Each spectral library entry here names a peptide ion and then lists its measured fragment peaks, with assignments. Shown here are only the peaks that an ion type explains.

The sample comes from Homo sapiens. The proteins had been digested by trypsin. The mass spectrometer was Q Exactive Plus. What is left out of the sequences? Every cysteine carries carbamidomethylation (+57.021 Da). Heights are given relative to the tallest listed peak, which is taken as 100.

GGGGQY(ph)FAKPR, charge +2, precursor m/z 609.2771
-----
	172.071 | 4% <b3>
	175.119 | 26% <y1>
	186.086 | 5% <int. GQ>
	229.093 | 7% <b4>
	243.110 | 8% <int. GGQ>
	272.171 | 100% <y2>
	340.124 | 10% <b5-NH3>
	400.265 | 42% <y3>
	429.117 | 5% <int. GQY(ph)>
	471.302 | 37% <y4>
	486.137 | 6% <int. GGQY(ph)>
	486.722 | 25% <y7-NH3²⁺>
	523.748 | 12% <y8²⁺>
	552.253 | 7% <y9²⁺>
	618.372 | 54% <y5>
	861.399 | 92% <y6>
-----
Confidence in the match: 99%